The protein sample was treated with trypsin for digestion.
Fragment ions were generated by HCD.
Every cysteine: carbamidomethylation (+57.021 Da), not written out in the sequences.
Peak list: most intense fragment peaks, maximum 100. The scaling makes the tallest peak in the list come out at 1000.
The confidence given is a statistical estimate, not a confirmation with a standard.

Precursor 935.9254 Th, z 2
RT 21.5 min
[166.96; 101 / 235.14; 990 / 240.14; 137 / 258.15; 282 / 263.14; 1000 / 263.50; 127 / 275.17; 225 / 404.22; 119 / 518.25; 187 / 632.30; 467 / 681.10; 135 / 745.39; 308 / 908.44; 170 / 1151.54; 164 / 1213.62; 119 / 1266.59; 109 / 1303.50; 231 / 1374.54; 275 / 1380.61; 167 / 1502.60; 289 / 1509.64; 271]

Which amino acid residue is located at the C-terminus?
Lysine [K].

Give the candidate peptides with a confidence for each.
{"YVVENDENYINNEQK": 0.99}

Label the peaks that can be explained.
a2 235.14 | y2-17 258.15 | b2 263.14 | y2 275.17 | y3 404.22 | y4 518.25 | y5 632.30 | y6 745.39 | y7 908.44 | y9 1151.54 | y11 1380.61 | y12 1509.64

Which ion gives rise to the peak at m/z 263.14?
m/z 263.14: b2, the first 2 residues (YV), charge 1+.